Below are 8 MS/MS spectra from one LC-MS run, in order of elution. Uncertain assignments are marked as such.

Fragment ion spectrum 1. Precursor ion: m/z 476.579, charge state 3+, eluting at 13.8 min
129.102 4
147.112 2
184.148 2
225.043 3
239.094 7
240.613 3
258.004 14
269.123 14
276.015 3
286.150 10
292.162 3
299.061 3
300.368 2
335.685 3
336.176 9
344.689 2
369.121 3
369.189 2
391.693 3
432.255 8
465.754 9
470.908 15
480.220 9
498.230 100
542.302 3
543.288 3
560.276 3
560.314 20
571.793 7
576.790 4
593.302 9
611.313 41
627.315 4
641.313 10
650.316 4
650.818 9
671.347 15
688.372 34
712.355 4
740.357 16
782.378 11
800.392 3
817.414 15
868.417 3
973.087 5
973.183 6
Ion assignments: 147.11 -> y1 +K, 432.26 -> y3 +RE, 560.31 -> y4 +Q, 688.37 -> y5 +Q, 344.69 -> y5++, 817.41 -> y6 +E, 465.75 -> y7++ +I, 571.79 -> y9++ +PD, 286.15 -> b2 +ER, 498.23 -> b4 +PD, 611.31 -> b5 +I, 740.36 -> b6 +E, 868.42 -> b7 +Q, 576.79 -> b9++ +QR, 641.31 -> b10++ +E, 129.10 -> y1-H2O, 542.30 -> y4-H2O, 543.29 -> y4-NH3, 671.35 -> y5-NH3, 335.69 -> y5-H2O++, 336.18 -> y5-NH3++, 800.39 -> y6-NH3, 269.12 -> b2-NH3, 480.22 -> b4-H2O, 240.61 -> b4-H2O++, 593.30 -> b5-H2O, 369.19 -> int RPD
Proposed sequence: ERPDIEQQREK (99%)
Mods: none | Monoisotopic mass: 1426.7165 Da | Intensity explained: 78% | Observed mass: 1426.715 Da

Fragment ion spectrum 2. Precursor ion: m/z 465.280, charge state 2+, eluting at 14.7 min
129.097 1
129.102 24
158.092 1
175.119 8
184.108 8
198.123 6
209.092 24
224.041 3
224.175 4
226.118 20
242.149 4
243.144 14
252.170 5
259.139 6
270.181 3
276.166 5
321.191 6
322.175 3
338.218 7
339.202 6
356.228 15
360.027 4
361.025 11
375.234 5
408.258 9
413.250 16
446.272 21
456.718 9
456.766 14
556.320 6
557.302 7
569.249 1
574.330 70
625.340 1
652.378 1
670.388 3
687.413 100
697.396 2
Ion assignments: 175.12 -> y1 +R, 276.17 -> y2 +T, 375.23 -> y3 +V, 446.27 -> y4 +A, 574.33 -> y5 +Q, 687.41 -> y6 +L, 408.26 -> y7++ +K, 243.14 -> b2 +NK, 356.23 -> b3 +L, 158.09 -> y1-NH3, 259.14 -> y2-NH3, 556.32 -> y5-H2O, 557.30 -> y5-NH3, 670.39 -> y6-NH3, 226.12 -> b2-NH3, 338.22 -> b3-H2O, 339.20 -> b3-NH3, 456.77 -> precursor-NH3++, 242.15 -> int LQ
Proposed sequence: NKLQAVTR (99%)
Mods: none | Monoisotopic mass: 928.5454 Da | Intensity explained: 71% | Protein match: Protein kinase domain-containing protein (SS50377_18364, V6LC62) | Observed mass: 928.545 Da

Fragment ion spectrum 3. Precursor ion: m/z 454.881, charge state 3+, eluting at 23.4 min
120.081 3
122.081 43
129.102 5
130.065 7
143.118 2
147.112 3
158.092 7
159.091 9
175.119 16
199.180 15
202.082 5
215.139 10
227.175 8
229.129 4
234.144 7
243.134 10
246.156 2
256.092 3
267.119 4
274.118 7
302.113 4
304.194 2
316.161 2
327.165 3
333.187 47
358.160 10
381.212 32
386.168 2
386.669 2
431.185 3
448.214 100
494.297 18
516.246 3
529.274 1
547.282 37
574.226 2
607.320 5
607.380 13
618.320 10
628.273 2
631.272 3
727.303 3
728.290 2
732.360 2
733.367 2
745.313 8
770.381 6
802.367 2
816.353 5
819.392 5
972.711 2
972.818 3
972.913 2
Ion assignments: 175.12 -> y1 +R, 246.16 -> y2 +A, 333.19 -> y3 +S, 448.21 -> y4 +D, 547.28 -> y5 +V, 618.32 -> y6 +A, 732.36 -> y7 +N, 819.39 -> y8 +S, 243.13 -> b2 +LE, 358.16 -> b3 +D, 631.27 -> b5 +WS, 745.31 -> b6 +N, 816.35 -> b7 +A, 158.09 -> y1-NH3, 229.13 -> y2-NH3, 316.16 -> y3-NH3, 431.19 -> y4-NH3, 529.27 -> y5-H2O, 802.37 -> y8-NH3, 727.30 -> b6-H2O, 728.29 -> b6-NH3, 215.14 -> a2, 202.08 -> int SN, 274.12 -> int WS, 302.11 -> int DW, 159.09 -> immonium W
Proposed sequence: LEDWSNAVDSAR (99%)
Mods: none | Monoisotopic mass: 1361.6212 Da | Intensity explained: 61% | Protein match: Clathrin heavy chain (SS50377_14164, V6LQ88) | Observed mass: 1361.621 Da

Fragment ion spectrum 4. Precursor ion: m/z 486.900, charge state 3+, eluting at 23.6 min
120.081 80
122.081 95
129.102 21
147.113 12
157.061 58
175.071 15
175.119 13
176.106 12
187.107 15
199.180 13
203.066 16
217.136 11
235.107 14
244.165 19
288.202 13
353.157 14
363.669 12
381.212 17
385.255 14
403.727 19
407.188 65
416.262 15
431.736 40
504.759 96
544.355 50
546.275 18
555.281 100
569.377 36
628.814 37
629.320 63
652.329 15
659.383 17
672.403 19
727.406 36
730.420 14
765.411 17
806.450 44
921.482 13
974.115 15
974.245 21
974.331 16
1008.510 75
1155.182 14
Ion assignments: 175.12 -> y1 +R, 288.20 -> y2 +I, 416.26 -> y3 +Q, 544.36 -> y4 +K, 659.38 -> y5 +D, 806.45 -> y6 +F, 403.73 -> y6++, 921.48 -> y7 +D, 1008.51 -> y8 +S, 504.76 -> y8++, 555.28 -> y9++ +T, 628.81 -> y10++ +F, 203.07 -> b2 +SD, 546.28 -> y9-H2O++, 175.07 -> a2, 120.08 -> immonium F
Proposed sequence: SDFTSDFDKQIR (99%)
Mods: none | Monoisotopic mass: 1457.6787 Da | Intensity explained: 47% | Protein match: Dynein heavy chain (SS50377_18281, V6LE55) | Observed mass: 1457.678 Da

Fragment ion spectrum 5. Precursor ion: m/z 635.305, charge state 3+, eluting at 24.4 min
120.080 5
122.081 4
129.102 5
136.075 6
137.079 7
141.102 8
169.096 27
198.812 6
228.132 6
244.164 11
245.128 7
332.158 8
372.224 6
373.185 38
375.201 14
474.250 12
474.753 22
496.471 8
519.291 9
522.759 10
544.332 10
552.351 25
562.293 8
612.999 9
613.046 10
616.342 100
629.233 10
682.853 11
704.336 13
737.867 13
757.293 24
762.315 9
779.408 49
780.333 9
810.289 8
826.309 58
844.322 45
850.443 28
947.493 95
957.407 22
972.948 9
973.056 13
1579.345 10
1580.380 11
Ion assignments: 244.16 -> y2 +PK, 372.22 -> y3 +Q, 519.29 -> y4 +F, 616.34 -> y5 +P, 779.41 -> y6 +Y, 850.44 -> y7 +A, 947.49 -> y8 +P, 474.25 -> y8++, 629.23 -> b6, 757.29 -> b7 +Q, 844.32 -> b8 +S, 957.41 -> b9 +L, 129.10 -> y1-H2O, 826.31 -> b8-H2O, 141.10 -> int PA-CO, 169.10 -> int PA, 245.13 -> int PF, 332.16 -> int PAY, 373.19 -> int PFQ, 704.34 -> int PAYPFQ, 120.08 -> immonium F, 136.08 -> immonium Y
Proposed sequence: AAM[Oxidation]HSDQSLPAYPFQPK (99%)
Mods: oxidation on M3 | Monoisotopic mass: 1902.8934 Da | Intensity explained: 72% | Protein match: Dynein heavy chain (SS50377_18281, V6LE55) | Observed mass: 1902.893 Da

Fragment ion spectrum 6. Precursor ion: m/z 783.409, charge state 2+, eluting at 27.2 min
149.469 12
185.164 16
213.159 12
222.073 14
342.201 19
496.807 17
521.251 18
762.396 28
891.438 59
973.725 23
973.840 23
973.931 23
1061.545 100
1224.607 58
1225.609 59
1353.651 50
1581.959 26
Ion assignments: 521.25 -> y5, 762.40 -> y7 +QL, 891.44 -> y8 +E, 1061.55 -> y10 +GI, 1224.61 -> y11 +Y, 1353.65 -> y12 +E, 213.16 -> b2 +VL, 342.20 -> b3 +E, 185.16 -> a2, 1225.61 -> y11 13C
Proposed sequence: VLEYGIEQLDSATK (90%)
Mods: none | Monoisotopic mass: 1564.7985 Da | Intensity explained: 75% | Protein match: SNF2 family chromodomain helicase-DNA-binding protein (SS50377_12970, V6M1F1) | Observed mass: 1564.803 Da

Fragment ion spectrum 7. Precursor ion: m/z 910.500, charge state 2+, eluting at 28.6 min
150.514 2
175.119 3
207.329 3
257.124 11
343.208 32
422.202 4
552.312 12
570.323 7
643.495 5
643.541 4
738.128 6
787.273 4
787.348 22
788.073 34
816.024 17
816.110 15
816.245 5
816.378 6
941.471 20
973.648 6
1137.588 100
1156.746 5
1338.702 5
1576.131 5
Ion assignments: 175.12 -> y1 +R, 343.21 -> y3 +PA, 941.47 -> y9, 1137.59 -> y11 +PV, 570.32 -> b5, 552.31 -> b5-H2O, 257.12 -> int QQ
Proposed sequence: IIQQSIPVPSLDADPAR (90%)
Mods: none | Monoisotopic mass: 1818.9840 Da | Intensity explained: 56% | Protein match: EF-hand domain-containing protein (SS50377_14016, V6LP63) | Observed mass: 1818.985 Da

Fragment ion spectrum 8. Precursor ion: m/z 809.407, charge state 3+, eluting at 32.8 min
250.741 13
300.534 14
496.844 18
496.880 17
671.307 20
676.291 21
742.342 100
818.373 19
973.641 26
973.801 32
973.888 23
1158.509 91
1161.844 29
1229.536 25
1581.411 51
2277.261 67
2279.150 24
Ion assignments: 671.31 -> y5, 818.37 -> y6 +F, 1158.51 -> y9 +PNE, 1229.54 -> y10 +A
Proposed sequence: QTFQIAINPAIAPNEFPMHMR (60%)
Observed mass: 2425.199 Da

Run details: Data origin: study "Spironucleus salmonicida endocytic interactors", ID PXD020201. The biological material was derived from Spironucleus salmonicida. Sample details: extract: native anti-HA co-immunoprecipitation eluate. Protein digestion was performed with trypsin. The instrument used was Orbitrap Fusion Lumos.